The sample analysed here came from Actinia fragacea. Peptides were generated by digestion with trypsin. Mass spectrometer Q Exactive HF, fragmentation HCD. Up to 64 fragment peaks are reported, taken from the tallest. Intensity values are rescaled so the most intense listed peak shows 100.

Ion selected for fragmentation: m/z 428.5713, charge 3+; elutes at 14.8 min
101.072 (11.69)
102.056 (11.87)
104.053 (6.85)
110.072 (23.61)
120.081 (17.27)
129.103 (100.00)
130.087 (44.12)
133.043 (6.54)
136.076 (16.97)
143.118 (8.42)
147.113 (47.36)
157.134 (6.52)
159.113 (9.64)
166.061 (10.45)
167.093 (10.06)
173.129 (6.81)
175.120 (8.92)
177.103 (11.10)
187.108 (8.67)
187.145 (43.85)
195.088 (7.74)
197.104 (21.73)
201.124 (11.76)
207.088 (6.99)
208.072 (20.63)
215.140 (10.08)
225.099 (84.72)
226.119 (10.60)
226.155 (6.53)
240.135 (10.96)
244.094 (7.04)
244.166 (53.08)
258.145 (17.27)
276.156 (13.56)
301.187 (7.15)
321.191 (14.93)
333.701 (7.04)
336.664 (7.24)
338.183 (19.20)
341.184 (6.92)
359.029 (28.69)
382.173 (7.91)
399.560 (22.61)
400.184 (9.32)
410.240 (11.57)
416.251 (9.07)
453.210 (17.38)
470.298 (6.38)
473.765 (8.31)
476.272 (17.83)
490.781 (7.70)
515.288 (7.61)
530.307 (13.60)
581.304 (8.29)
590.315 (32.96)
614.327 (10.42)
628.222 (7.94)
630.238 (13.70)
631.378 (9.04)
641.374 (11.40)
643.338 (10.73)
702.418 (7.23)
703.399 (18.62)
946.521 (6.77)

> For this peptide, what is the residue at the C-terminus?
Lysine (K)

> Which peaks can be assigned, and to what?
147.11 y1 | 276.16 y2 | 476.27 y4 | 590.32 y5 | 703.40 y6 | 416.25 y7 2+ | 946.52 y8 | 473.77 y8 2+ | 530.31 y9 2+ | 399.56 y10 3+ | 225.10 b2 | 338.18 b3 | 453.21 b4 | 581.30 b5 | 129.10 y1-H2O | 130.09 y1-NH3 | 258.15 y2-H2O | 207.09 b2-H2O | 197.10 a2 | 470.30 int. LDKI | 102.06 immonium E | 110.07 immonium H

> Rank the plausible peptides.
SHLDKINSLEK (prob. 0.99)